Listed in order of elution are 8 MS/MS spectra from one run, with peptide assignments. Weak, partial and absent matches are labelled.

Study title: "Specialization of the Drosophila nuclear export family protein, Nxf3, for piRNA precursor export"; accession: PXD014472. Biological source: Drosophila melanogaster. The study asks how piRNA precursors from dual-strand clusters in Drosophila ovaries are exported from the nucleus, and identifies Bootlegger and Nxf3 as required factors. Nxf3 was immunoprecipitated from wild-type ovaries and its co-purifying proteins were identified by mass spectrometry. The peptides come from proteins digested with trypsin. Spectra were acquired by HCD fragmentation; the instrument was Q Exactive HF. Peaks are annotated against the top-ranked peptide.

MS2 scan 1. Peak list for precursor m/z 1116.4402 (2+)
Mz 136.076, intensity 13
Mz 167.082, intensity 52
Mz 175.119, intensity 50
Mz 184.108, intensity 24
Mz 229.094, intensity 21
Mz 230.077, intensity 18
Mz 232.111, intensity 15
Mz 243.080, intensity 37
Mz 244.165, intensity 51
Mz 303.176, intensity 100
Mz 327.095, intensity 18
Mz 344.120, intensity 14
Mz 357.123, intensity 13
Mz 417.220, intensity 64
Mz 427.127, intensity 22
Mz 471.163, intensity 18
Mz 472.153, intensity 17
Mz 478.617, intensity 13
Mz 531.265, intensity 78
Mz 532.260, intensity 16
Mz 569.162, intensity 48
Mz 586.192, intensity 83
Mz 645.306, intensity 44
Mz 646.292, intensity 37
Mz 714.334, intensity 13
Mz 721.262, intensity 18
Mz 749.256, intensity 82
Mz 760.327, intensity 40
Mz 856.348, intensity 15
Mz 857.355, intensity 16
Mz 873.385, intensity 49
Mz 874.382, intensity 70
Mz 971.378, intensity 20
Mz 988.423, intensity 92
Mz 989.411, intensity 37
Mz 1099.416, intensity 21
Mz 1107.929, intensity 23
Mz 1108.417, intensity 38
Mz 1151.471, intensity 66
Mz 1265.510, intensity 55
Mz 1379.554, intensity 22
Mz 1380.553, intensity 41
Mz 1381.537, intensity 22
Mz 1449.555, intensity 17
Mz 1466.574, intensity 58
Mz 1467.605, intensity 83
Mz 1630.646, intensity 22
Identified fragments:
175.12: y1
303.18: y2
417.22: y3
531.27: y4
645.31: y5
760.33: y6
874.38: y7
988.42: y8
1151.47: y9
1265.51: y10
1379.55: y11
1466.57: y12
857.36: y7-NH3
971.38: y8-NH3
1449.56: y12-NH3
243.08: b2-NH3
357.12: b3-H2O
471.16: b4-H2O
472.15: b4-NH3
586.19: b5-NH3
749.26: b6-NH3
232.11: a2
1107.93: prec-NH3++
229.09: internal-NN
230.08: internal-DN
344.12: internal-DNN
136.08: imm(Y)
Top candidate: QMDNNYSNNYNNN(deam)NNNQR
Posterior probability: 50%
Other contenders: QMDNNYSNNYNNNN(deam)NNQR 30%; QMDNNYSNNYNNNNN(deam)NQR 10%; QMDNNYSNNYN(deam)NNNNNQR 5%
These differ only in where the modification sits.
Protein: Trailer hitch, isoform H (tral, M9PF20)
Position in protein: 308-325

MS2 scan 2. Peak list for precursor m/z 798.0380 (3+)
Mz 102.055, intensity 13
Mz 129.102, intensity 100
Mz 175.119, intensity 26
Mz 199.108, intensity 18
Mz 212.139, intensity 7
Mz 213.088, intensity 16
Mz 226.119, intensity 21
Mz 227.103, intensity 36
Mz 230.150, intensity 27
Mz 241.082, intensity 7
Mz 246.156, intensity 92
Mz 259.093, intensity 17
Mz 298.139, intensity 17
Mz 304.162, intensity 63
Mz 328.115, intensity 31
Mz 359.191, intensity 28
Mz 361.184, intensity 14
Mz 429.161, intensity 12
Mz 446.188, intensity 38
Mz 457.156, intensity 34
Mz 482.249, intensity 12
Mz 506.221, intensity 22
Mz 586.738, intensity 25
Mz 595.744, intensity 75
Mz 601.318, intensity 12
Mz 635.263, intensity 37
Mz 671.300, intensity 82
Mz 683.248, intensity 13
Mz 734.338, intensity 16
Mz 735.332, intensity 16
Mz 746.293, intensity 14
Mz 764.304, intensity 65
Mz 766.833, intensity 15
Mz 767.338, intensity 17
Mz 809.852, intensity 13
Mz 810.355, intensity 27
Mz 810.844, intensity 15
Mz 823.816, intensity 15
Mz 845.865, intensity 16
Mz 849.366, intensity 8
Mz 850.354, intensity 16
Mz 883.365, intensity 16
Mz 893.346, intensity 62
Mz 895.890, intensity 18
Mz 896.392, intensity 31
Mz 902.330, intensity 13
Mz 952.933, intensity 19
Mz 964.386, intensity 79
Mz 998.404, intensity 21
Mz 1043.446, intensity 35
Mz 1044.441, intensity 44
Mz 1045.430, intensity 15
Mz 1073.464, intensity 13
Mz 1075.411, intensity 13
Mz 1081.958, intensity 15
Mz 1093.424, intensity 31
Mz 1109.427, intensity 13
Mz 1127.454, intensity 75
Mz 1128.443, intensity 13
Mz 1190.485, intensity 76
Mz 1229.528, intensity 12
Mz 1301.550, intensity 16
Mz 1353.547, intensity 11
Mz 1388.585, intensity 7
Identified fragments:
175.12: y1
246.16: y2
361.18: y3
735.33: y7
850.35: y8
1044.44: y10
1388.59: y14
766.83: y16++
810.36: y17++
845.87: y18++
896.39: y19++
952.93: y20++
1081.96: y22++
230.15: b2
359.19: b3
601.32: b5
1073.46: y22-NH3++
212.14: b2-H2O
102.06: imm(E)
767.34: y16++ isotope
Top candidate: TKEELTASGSSASVGHDTSAN(deam)DAR
Posterior probability: 90%
Elemental formula: C94H154N30O43
Bonds covered: 14 of 23
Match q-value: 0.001
Protein: Tubulin alpha-4 chain (alphaTub67C, P06606)
Position in protein: 38-61

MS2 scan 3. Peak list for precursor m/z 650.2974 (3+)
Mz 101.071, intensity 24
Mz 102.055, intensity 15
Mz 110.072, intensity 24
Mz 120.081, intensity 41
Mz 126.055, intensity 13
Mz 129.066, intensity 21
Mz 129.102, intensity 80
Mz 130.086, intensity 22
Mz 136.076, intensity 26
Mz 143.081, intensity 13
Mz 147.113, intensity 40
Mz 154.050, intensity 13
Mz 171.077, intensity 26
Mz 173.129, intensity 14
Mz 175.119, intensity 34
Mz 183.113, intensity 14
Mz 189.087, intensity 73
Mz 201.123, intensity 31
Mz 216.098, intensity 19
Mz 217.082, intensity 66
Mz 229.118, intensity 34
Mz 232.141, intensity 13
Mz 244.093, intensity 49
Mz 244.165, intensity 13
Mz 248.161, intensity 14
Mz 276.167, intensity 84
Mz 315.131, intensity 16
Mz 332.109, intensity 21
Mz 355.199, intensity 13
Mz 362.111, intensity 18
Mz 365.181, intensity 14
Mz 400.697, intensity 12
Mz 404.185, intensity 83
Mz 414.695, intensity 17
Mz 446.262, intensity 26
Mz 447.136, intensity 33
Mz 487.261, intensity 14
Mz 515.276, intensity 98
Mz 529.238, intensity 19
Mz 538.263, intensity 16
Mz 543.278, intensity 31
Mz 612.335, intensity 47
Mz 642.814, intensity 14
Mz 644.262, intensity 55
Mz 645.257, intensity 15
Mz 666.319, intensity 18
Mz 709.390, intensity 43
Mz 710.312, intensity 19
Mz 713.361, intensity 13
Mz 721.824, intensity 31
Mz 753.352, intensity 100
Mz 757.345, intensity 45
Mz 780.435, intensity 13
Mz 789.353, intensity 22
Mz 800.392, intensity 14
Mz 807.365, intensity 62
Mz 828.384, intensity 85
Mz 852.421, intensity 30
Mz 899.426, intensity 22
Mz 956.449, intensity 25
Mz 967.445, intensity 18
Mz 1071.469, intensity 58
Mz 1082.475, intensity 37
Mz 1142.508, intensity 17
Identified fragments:
147.11: y1
248.16: y2
446.26: y4
710.31: y6
807.37: y7
404.19: y7++
244.09: b2
529.24: b4
644.26: b5
757.35: b6
828.38: b7
414.70: b7++
899.43: b8
956.45: b9
1071.47: b10
1142.51: b11
129.10: y1-H2O
130.09: y1-NH3
612.34: y6-H3PO4
709.39: y7-H3PO4
789.35: y7-H2O
355.20: y7-H3PO4++
216.10: a2
800.39: a7
129.07: internal-AG
143.08: internal-AA
201.12: internal-DL-CO
229.12: internal-DL
315.13: internal-AAGD
362.11: internal-PPS(ph)
101.07: imm(Q)
102.06: imm(E)
Top candidate: DQREDLAAGDAPPS(ph)PTTK
Posterior probability: 98%
Elemental formula: C77H126N23O34P
Bonds covered: 13 of 17

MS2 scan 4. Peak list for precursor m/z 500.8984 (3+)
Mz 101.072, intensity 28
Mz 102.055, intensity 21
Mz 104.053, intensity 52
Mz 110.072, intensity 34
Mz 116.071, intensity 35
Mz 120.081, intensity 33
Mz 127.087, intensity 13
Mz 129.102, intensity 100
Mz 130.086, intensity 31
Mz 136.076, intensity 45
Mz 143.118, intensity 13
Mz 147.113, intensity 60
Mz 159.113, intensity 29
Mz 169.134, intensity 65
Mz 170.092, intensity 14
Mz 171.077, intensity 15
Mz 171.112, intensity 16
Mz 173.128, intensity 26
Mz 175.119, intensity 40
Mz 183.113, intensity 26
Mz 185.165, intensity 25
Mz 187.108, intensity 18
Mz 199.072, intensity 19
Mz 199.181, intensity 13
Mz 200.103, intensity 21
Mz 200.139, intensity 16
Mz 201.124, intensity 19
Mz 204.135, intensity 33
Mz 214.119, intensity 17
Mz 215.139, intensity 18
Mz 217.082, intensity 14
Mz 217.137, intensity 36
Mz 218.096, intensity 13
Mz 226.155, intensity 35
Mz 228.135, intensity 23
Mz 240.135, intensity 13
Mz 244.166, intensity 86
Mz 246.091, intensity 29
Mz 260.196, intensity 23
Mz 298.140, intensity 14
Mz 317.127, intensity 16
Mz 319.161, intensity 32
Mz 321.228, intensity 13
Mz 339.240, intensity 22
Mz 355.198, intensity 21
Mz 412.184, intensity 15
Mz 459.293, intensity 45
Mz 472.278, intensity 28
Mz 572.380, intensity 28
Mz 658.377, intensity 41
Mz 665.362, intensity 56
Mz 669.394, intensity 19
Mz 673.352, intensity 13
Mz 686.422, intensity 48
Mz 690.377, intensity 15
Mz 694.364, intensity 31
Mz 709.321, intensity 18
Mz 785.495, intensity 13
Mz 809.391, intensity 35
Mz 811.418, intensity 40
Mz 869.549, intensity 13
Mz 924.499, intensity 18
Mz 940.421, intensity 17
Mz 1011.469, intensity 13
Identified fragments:
175.12: y1
694.36: y6
809.39: y7
1011.47: y9
217.14: a2
104.05: imm(M)
136.08: imm(Y)
Top candidate: LMNMAMN(deam)GGYNKR
Posterior probability: 80%

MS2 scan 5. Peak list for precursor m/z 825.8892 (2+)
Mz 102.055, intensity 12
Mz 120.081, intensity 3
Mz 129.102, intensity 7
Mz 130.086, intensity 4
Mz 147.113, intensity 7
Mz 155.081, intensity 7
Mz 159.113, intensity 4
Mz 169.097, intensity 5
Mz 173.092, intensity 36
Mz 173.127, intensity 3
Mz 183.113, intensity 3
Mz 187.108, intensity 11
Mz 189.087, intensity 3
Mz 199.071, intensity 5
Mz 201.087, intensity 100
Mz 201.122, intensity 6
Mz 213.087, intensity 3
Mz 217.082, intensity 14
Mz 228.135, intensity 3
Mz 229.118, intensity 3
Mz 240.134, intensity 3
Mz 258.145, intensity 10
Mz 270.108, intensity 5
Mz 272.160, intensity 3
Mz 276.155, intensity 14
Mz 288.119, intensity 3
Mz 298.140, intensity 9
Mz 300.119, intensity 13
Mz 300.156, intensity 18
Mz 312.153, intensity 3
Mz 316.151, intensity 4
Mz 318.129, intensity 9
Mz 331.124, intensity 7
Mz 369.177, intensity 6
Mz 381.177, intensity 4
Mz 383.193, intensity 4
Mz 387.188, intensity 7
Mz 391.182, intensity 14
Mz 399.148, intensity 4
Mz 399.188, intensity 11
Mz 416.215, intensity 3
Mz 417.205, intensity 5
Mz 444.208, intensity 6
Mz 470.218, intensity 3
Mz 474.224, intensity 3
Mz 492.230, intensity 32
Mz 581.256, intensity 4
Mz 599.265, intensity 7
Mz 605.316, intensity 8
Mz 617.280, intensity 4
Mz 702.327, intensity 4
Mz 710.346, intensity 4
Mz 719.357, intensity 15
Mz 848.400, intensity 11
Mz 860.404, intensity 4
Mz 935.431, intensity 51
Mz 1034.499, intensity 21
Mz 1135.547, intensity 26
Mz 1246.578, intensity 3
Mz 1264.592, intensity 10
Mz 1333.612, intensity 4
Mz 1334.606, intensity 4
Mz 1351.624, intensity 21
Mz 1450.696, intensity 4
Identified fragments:
147.11: y1
276.16: y2
391.18: y3
492.23: y4
605.32: y5
719.36: y6
848.40: y7
935.43: y8
1034.50: y9
1135.55: y10
1264.59: y11
1351.62: y12
1450.70: y13
201.09: b2
300.16: b3
387.19: b4
617.28: b6
129.10: y1-H2O
130.09: y1-NH3
258.15: y2-H2O
474.22: y4-H2O
702.33: y6-NH3
1246.58: y11-H2O
1333.61: y12-H2O
1334.61: y12-NH3
369.18: b4-H2O
599.27: b6-H2O
173.09: a2
272.16: a3
159.11: internal-VS-CO
169.10: internal-VS-H2O
173.13: internal-TV-CO
183.11: internal-TV-H2O
187.11: internal-VS
189.09: internal-SE-CO
199.07: internal-SE-H2O
201.12: internal-TV
217.08: internal-SE
228.14: internal-NI
229.12: internal-EV
298.14: internal-EVS-H2O
300.12: internal-SET-H2O
316.15: internal-EVS
318.13: internal-SET
331.12: internal-SEN
444.21: internal-SENI
102.06: imm(E)
Top candidate: AEVSETVSENITDEK
Posterior probability: 75%

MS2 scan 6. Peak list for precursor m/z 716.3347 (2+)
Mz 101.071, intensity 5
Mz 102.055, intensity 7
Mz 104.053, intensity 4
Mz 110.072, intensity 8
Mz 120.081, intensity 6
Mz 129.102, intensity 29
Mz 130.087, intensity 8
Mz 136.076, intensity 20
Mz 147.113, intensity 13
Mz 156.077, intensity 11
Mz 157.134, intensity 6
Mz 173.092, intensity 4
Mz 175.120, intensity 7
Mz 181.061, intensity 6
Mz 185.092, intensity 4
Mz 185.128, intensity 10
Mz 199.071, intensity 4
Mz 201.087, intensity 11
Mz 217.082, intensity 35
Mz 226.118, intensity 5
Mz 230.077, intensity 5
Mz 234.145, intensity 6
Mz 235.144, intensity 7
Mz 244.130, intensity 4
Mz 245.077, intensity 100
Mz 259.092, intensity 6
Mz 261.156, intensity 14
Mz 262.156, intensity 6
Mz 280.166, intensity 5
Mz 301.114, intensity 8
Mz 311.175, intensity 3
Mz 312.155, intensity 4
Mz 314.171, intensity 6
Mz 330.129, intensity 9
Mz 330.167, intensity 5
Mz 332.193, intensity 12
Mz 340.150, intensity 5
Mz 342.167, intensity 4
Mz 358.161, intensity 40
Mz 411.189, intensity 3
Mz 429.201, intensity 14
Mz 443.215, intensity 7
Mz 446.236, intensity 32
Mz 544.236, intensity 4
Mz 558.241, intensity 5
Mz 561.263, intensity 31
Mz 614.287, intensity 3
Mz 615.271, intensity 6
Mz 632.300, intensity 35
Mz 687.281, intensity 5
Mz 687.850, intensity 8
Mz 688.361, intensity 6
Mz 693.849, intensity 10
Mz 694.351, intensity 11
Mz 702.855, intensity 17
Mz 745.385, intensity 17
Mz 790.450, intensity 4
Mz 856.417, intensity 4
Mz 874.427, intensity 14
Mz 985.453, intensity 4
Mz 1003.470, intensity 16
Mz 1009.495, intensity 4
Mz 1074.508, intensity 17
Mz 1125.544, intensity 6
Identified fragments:
147.11: y1
261.16: y2
332.19: y3
446.24: y4
561.26: y5
632.30: y6
745.39: y7
874.43: y8
1003.47: y9
1074.51: y10
245.08: b2
358.16: b3
429.20: b4
558.24: b5
687.28: b6
129.10: y1-H2O
130.09: y1-NH3
244.13: y2-NH3
544.24: y5-NH3
615.27: y6-NH3
856.42: y8-H2O
985.45: y9-H2O
340.15: b3-H2O
411.19: b4-H2O
217.08: a2
330.17: a3
157.13: internal-LA-CO
173.09: internal-AE-CO
185.13: internal-LA
201.09: internal-AE
230.08: internal-N(deam)N
259.09: internal-EE
301.11: internal-AN(deam)N
314.17: internal-ELA
330.13: internal-AEE
443.22: internal-ELAE
102.06: imm(E)
Top candidate: DELAEEIAN(deam)NANK
Posterior probability: 98%
Elemental formula: C58H94N16O26
Bonds covered: 11 of 12
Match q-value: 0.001

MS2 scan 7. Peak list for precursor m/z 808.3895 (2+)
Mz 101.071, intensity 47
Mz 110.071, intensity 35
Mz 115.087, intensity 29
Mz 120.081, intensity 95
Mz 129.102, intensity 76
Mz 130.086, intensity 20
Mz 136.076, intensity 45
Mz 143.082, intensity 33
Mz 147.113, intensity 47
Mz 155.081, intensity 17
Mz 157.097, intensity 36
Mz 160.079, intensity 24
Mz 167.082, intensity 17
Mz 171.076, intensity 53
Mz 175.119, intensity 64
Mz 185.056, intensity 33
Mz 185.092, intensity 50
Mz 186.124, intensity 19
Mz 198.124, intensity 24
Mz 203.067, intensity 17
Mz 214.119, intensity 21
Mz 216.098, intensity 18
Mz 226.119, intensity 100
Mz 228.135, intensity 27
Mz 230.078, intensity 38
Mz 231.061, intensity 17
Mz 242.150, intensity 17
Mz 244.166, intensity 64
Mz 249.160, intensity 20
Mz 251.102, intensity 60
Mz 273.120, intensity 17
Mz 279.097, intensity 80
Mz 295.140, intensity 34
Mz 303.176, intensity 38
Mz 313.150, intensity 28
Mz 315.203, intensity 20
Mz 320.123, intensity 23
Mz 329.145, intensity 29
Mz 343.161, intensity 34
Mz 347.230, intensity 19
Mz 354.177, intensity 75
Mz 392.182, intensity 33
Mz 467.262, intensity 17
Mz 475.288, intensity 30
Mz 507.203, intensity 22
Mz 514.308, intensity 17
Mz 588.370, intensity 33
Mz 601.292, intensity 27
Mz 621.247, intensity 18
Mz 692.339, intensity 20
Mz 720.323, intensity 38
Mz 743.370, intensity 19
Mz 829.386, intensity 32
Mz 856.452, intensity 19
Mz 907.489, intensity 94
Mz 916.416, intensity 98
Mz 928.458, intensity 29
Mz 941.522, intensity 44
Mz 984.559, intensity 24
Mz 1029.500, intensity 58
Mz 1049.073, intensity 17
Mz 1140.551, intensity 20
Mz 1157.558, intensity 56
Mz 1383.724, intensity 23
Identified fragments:
175.12: y1
829.39: y7
916.42: y8
1029.50: y9
1157.56: y10
273.12: y2-NH3
216.10: internal-SGA
354.18: internal-PQQ
467.26: internal-PQQI
101.07: imm(Q)
120.08: imm(F)
136.08: imm(Y)
Top candidate: MTPQQISGAYTFDR selected as M+1
Posterior probability: 90%
Elemental formula: C70H107N19O23S
Bonds covered: 5 of 13
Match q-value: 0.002
Protein: Female sterile (1) M3 (fs(1)M3, Q9W451)
Position in protein: 1074-1087

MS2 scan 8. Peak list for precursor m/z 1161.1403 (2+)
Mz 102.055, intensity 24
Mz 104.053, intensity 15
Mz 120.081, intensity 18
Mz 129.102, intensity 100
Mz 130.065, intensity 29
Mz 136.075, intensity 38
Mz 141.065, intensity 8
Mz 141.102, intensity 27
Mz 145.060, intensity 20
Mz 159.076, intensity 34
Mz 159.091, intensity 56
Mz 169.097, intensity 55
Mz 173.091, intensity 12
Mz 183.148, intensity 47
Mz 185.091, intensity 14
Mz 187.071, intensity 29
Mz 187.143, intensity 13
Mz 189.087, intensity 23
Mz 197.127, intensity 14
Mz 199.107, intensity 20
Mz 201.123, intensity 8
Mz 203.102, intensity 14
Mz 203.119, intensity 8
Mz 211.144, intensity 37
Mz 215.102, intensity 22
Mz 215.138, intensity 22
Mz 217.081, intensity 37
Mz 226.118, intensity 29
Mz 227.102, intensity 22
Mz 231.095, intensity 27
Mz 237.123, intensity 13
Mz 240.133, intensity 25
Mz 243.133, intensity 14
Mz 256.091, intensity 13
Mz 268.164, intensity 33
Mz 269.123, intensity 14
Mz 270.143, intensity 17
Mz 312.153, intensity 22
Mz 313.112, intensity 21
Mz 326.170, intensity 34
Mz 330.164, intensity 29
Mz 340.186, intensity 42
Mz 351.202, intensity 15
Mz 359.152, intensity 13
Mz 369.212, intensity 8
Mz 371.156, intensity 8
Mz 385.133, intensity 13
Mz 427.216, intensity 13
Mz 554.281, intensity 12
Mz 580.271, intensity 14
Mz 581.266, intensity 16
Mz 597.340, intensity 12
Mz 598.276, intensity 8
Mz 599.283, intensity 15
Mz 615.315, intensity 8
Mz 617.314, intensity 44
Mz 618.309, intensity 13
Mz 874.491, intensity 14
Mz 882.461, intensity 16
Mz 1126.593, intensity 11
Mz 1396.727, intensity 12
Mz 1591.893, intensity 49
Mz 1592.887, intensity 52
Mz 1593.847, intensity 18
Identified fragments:
882.46: y7
1126.59: y9
1591.89: y14
231.10: b2
330.16: b3
129.10: y1-H2O
312.15: b3-H2O
598.28: b6-H2O
102.06: a1
203.10: a2
104.05: imm(M)
120.08: imm(F)
599.28: b6-H2O isotope
1592.89: y14 isotope
Top candidate: ETVNATLPVGLVMIFAIQEFK selected as M+1
Posterior probability: 30%